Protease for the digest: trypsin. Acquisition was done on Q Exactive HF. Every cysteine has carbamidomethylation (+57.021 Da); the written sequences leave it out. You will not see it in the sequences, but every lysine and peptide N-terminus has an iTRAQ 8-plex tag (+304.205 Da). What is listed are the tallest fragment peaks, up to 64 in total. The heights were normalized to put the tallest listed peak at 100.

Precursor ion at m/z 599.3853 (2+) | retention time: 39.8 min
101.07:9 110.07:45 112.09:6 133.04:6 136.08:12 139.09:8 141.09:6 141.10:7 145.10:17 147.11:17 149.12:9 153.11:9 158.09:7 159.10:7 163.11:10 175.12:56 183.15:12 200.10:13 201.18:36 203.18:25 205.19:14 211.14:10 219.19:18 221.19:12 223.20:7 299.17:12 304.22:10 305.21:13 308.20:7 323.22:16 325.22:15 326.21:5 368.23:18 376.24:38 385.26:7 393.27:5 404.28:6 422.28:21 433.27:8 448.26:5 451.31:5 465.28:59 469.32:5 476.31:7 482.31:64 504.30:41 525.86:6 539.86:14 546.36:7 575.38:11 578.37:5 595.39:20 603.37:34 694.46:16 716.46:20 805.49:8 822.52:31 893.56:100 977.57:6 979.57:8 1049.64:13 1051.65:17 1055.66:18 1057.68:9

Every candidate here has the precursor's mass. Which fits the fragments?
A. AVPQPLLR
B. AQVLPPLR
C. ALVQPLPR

(B)
Matched fragment ions of the b and y series: 3 for A, 10 for B and 6 for C.

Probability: 0.99
Annotated peaks: imm Q 101.07, imm R-17 112.09, y1-17 158.09, y1 175.12, LP-28 internal 183.15, LP internal 211.14, LPP internal 308.20, y3-17 368.23, b1 376.24, y3 385.26, y4-17 465.28, a2 476.31, y4 482.31, b2 504.30, a3 575.38, y5-17 578.37, y5 595.39, b3 603.37, y6 694.46, b4 716.46, y7-17 805.49, y7 822.52